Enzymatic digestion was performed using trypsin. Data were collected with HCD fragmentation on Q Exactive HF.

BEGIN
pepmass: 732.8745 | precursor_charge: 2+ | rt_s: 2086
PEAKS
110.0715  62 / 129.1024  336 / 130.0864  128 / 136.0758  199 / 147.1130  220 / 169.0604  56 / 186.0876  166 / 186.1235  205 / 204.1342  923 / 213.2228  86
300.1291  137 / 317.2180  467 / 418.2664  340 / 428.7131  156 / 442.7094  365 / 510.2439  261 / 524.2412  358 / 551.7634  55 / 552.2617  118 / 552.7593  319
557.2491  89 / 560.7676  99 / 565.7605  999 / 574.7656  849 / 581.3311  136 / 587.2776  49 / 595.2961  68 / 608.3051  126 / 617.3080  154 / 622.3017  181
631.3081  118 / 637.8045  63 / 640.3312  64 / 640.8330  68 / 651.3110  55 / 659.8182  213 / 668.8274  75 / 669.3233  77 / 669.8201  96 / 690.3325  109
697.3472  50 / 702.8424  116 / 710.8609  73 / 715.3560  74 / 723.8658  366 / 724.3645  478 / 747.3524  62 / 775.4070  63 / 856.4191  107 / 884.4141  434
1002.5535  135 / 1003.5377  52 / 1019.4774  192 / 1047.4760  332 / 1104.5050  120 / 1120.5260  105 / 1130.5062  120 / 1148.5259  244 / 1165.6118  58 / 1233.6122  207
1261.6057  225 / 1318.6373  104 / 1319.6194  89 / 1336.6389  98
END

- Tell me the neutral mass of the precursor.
  1463.734 Da, the result of (m/z minus 1.00728) times 2.

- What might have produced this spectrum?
  * ANNYARGHYTIGK (99%)

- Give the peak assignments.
  y1 (147.1130), y2 (204.1342), y3 (317.2180), y4 (418.2664), y5 (581.3311), y7 (775.4070), y9 (1002.5535), y10 (1165.6118), y11^2+ (640.3312), y12^2+ (697.3472), b2 (186.0876), b3 (300.1291), b6 (690.3325), b7 (747.3524), b8 (884.4141), b8^2+ (442.7094), b9 (1047.4760), b9^2+ (524.2412), b10 (1148.5259), b10^2+ (574.7656), b11 (1261.6057), b11^2+ (631.3081), b12 (1318.6373), b12^2+ (659.8182), y1-H2O (129.1024), y1-NH3 (130.0864), y2-H2O (186.1235), b2-NH3 (169.0604), b10-H2O (1130.5062), b10-H2O^2+ (565.7605), b11-H2O^2+ (622.3017), b12-NH3^2+ (651.3110), a8 (856.4191), a9 (1019.4774), a10 (1120.5260), a11 (1233.6122), parent-H2O^2+ (723.8658), parent-NH3^2+ (724.3645), immonium H (110.0715), immonium Y (136.0758), y11^2+ iso1 (640.8330)

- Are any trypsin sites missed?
  1, C-terminal to R6.